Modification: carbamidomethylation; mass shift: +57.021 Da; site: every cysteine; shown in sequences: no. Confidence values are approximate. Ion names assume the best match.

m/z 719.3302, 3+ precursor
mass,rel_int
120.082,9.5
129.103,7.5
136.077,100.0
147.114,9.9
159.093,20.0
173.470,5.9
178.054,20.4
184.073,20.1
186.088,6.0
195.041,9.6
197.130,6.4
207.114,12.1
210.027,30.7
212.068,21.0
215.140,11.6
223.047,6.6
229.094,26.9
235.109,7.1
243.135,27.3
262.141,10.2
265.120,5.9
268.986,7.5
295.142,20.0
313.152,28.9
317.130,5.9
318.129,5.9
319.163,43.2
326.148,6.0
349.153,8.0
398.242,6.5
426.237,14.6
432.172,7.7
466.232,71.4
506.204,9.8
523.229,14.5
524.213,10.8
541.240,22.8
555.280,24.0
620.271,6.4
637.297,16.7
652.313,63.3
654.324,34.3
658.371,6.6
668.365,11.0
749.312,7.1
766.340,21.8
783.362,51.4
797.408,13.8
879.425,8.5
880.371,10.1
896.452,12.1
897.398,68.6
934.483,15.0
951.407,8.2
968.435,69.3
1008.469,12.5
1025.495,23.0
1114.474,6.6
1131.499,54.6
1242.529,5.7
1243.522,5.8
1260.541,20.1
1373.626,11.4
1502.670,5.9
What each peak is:
120.082  Imm-F
129.103  y1-H2O
136.077  Imm-Y
147.114  y1
159.093  Imm-W
186.088  internal AN
207.114  internal YA-CO
212.068  b2-NH3
215.140  internal IE-CO
229.094  b2
235.109  internal YA
243.135  internal IE
262.141  y2
295.142  internal PSQ-H2O
313.152  internal PSQ
317.130  internal ANM
318.129  internal MW
319.163  y3
326.148  b3
349.153  internal YAN
426.237  internal PSQI
432.172  internal NMW
466.232  y4
506.204  internal WFGD
523.229  b5-H2O
524.213  b5-NH3
541.240  b5
555.280  internal PSQIE
637.297  b6-NH3
652.313  y5
654.324  b6
668.365  internal PSQIEL
766.340  b7-NH3
783.362  b7
879.425  b8-NH3
880.371  y7-NH3
896.452  b8
897.398  y7
951.407  y8-NH3
968.435  y8
1008.469  b9-NH3
1025.495  b9
1114.474  y9-NH3
1131.499  y9
1242.529  y10-H2O
1243.522  y10-NH3
1260.541  y10
1502.670  y12
Hits:
  NNPSQIELEYANMWFGDK (very strong, 99%)
Modifications: none | Elemental formula: C96H138N24O31S | Calculated monoisotopic mass: 2154.9681 Da | Precursor error: +0.3 ppm | Bond coverage: 14 of 17 | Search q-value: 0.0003 | Protein: Putative hydroxylamine oxidoreductase hao (hao, Q1Q5N7) | Position in protein: 482-499 | Species: Kuenenia stuttgartiensis

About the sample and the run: Derived from Candidatus Kuenenia stuttgartensis. Experimental condition: run type: fraction series; strain: CSTR1; material: cell extract; extract: size exclusion fraction F3 (0.5 mL); fraction: F3. Peptides were produced with trypsin as the protease. Fragmentation by HCD; spectra measured on Orbitrap Fusion.